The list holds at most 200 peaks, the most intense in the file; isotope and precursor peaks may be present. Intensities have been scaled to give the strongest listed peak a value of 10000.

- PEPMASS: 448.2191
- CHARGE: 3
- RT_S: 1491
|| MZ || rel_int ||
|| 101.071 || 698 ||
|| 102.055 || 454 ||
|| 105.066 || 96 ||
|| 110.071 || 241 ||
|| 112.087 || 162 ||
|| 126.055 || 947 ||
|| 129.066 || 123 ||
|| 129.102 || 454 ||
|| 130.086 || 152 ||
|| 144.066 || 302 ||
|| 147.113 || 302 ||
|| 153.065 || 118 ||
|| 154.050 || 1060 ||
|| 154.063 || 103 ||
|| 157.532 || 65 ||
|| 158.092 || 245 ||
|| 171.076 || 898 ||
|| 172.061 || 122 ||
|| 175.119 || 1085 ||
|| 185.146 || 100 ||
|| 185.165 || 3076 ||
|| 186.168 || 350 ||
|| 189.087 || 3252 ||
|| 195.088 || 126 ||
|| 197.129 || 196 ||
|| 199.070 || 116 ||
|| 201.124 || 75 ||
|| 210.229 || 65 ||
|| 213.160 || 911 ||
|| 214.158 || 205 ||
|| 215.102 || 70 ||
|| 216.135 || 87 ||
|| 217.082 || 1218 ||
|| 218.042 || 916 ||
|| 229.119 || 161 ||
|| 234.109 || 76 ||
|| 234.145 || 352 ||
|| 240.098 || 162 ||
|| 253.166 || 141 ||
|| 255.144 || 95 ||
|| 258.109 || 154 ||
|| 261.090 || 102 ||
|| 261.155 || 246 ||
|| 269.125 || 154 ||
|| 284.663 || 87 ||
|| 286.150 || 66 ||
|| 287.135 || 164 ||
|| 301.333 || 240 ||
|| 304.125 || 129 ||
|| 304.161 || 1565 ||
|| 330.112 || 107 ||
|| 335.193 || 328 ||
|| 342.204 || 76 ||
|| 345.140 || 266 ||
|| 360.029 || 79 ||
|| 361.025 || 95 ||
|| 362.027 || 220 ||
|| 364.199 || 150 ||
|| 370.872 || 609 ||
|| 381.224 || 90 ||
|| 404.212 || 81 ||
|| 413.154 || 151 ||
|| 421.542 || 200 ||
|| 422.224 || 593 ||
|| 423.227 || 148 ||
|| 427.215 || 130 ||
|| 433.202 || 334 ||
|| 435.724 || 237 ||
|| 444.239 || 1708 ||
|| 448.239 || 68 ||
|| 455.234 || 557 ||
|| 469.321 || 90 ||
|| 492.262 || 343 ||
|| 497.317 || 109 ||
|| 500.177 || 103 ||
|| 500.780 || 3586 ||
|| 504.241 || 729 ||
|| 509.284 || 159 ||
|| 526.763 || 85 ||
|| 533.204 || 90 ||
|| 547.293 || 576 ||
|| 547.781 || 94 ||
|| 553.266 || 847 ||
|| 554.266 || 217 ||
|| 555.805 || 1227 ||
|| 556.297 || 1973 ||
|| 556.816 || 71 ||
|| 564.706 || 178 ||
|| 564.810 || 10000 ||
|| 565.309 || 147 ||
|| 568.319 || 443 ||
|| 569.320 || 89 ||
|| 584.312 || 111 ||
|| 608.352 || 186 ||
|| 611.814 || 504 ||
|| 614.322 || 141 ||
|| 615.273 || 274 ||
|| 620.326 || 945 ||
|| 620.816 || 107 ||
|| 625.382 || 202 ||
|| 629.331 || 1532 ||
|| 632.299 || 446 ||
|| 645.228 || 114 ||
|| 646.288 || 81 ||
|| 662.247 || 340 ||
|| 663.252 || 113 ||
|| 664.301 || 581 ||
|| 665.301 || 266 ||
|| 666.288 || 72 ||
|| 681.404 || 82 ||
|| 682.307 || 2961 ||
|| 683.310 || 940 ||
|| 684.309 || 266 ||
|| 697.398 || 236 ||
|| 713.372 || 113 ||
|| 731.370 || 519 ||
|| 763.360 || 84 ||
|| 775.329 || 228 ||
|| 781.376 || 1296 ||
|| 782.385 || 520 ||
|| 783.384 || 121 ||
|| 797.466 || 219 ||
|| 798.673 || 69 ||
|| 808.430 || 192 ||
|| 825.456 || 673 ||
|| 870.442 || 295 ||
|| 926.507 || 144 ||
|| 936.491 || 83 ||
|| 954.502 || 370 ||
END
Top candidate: KGDECELLGHNK [highly likely]
PTMs: none; Formula: C55H91N17O20S; Error: +0.6 ppm; Measured neutral mass: 1341.635 Da; Order not fixed by the main ion series: K1-C5, G9-H10
Peaks accounted for: imm. E at 102.06, imm. H at 110.07, y1-18 at 129.10, y1-17 at 130.09, y1 at 147.11, y2 at 261.16, y5^2 at 284.66, y4 at 455.23, b5 at 533.20, y5 at 568.32, y5 iso1 at 569.32, b6 at 662.25, b6 iso1 at 663.25, y6 at 681.40, b7 at 775.33
Probable second peptide in the scan: IVEMSTSK [z=2] - b2 at 213.16, y2 at 234.15, y3 at 335.19, b3 at 342.20, y4 at 422.22, y5 at 553.27, y6 at 682.31, y7 at 781.38

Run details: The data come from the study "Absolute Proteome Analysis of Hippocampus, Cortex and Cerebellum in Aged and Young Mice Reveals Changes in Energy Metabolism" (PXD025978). Biological source: Mus musculus. The sample: strain: C57BL/10J; extract: SDS lysate, MED FASP LysC and trypsin digest. Digested with trypsin. Fragmentation: HCD; instrument: Q Exactive HF.